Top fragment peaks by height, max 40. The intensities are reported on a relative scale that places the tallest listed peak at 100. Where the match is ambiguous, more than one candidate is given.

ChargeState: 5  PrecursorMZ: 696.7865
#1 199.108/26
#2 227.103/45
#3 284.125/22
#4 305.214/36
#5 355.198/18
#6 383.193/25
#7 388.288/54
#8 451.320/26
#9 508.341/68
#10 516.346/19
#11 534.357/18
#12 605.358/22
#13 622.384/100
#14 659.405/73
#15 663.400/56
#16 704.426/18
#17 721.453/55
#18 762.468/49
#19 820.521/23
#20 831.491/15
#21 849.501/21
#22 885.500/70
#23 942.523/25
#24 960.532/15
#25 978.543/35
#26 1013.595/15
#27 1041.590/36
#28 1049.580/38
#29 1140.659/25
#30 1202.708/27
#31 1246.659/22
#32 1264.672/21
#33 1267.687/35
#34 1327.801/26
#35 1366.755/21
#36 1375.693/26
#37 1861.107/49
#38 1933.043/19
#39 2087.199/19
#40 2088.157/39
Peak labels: internal EP-CO = 199.108, internal EP = 227.103, internal PEG = 284.125, tag ion = 305.214, internal PEGV = 383.193, y1 = 451.320, y2 = 508.341, b2-H2O = 516.346, b2 = 534.357, y3-NH3 = 605.358, y3 = 622.384, internal PEK(tmtpro) = 659.405, b3 = 663.400, y4-NH3 = 704.426, y4 = 721.453, b4 = 762.468, y5 = 820.521, b5-H2O = 831.491, b5 = 849.501, internal PEPEK(tmtpro) = 885.500, internal PEK(tmtpro)PEG = 942.523, b6-H2O = 960.532, b6 = 978.543, b7 = 1049.580, y9 = 1202.708, b9-H2O = 1246.659, b9 = 1264.672, b10-H2O = 1375.693, y12 = 1861.107, y14 = 2087.199
Sequence: K(tmtpro)TEVSEANTEPEPEK(tmtpro)PEGVVVNGK(tmtpro)
Match confidence: fairly confident
PTMs: a TMTpro tag on K1, a TMTpro tag on K15 and a TMTpro tag on K24
Molecular formula: C133[13C]21H254N32[15N]6O51
Theoretical neutral mass: 3478.8977 Da
Error: -0.4 ppm
Matched intensity: 79%
Bonds covered: 15 of 23
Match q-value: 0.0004
From protein: Beta-adducin (Add2, Q05764)
Organism: Rattus norvegicus
Measured neutral mass: 3478.896 Da
Stretches of unproven order: K1-T2, N8-T9, P11-E12, P13-K15, P16-V19

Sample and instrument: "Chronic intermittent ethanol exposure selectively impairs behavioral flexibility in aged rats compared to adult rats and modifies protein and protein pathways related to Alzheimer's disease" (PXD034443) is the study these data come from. The sample was prepared from Rattus norvegicus. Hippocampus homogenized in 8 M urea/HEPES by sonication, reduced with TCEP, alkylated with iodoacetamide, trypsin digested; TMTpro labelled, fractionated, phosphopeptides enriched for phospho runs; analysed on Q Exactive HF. Sample details: material: hippocampus; time: young adult (8 weeks old at start); tmt mix: ethanol gavage and water gavage rats; fraction: 16. Peptides were generated by digestion with trypsin. Instrument | Q Exactive HF.